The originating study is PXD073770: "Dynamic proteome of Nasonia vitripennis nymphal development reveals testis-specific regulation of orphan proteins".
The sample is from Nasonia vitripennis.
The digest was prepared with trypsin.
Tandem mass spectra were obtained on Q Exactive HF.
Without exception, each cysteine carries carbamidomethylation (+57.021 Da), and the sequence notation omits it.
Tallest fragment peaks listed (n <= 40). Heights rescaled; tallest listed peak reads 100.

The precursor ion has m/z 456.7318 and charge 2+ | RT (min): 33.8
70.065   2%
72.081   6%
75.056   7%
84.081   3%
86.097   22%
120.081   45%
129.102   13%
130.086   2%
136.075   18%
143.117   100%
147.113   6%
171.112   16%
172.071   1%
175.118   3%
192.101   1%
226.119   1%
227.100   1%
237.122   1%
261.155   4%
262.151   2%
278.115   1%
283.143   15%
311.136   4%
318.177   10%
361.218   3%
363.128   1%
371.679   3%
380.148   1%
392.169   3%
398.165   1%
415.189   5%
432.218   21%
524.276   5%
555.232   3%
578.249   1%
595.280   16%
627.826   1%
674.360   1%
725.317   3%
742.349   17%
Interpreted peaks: y(1)+ 147.113; y(2)+ 261.155; y(4)+ 432.218; y(6)+ 742.349; y(6)++ 371.679; b(2)+ 171.112; b(3)+ 318.177; b(5)+ 595.280; y(1)-H2O+ 129.102; y(1)-NH3+ 130.086; y(4)-NH3+ 415.189; y(6)-NH3+ 725.317; a(2)+ 143.117; internal-NG 172.071; internal-YN 278.115; internal-FY-CO 283.143; internal-FY 311.136; imm(K-NH3) 84.081; imm(L/I) 86.097; imm(F) 120.081; imm(Y) 136.075
Peptide call: GIFYNGNK
Probability: 0.99
Mods: none; Mass error: -1.2 ppm; Intensity explained: 88%; Bonds covered: 6 of 7; Order not shown by the fragments: G1-I2